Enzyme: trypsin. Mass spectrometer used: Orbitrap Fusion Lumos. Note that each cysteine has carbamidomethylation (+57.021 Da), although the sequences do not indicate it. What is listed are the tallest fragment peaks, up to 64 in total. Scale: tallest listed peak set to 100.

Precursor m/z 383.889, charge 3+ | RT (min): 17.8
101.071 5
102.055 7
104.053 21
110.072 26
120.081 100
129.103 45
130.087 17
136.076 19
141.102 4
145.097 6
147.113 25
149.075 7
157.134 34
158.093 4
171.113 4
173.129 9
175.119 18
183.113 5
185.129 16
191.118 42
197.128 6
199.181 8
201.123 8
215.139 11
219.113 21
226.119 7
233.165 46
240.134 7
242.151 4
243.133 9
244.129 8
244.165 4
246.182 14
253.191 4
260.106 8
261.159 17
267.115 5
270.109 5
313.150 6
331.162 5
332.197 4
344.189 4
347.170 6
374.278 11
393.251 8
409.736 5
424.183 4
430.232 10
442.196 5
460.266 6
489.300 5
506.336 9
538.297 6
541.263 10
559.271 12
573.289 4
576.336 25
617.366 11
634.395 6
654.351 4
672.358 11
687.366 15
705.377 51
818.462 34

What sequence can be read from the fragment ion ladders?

Precursor m/z 383.889 at 3+ works out to 1148.645 Da neutral mass.

The y series goes from the C-terminus, and its starting value is water plus a proton (19.018):
y1 147.113: +128.095 = K
y2 246.182: +99.069 = V
y3 374.278: +128.096 = K
y4 489.300: +115.022 = D
y5 576.336: +87.036 = S
y6 705.377: +129.041 = E
y7 818.462: +113.085 = L/I
Last y -> MH+ (whole peptide): 331.19 = a gap that this step does not resolve

b ions: N-terminus first, starting mass one proton (1.007):
b2 185.129: +184.122 = a gap that could be A + L/I
b3 332.197: +147.068 = F

Result: <184.122>FLESDKVK, incomplete where a mass is shown. Read L as L or I.

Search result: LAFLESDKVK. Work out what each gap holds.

184.122: LA, 184.121 by calculation
The peptide's calculated mass is 1148.644 Da.

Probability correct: 0.99
Peaks accounted for: {"147.113": "y1", "246.182": "y2", "374.278": "y3", "489.300": "y4", "576.336": "y5", "705.377": "y6", "818.462": "y7", "409.736": "y7++", "185.129": "b2", "332.197": "b3", "129.103": "y1-H2O", "130.087": "y1-NH3", "687.366": "y6-H2O", "344.189": "y6-H2O++", "157.134": "a2", "191.118": "int AF-CO", "215.139": "int LE-CO", "219.113": "int AF", "233.165": "int FL-CO", "243.133": "int LE", "244.129": "int DK", "261.159": "int FL", "313.150": "int SDK-H2O", "331.162": "int SDK", "430.232": "int SDKV", "102.055": "imm E", "120.081": "imm F"}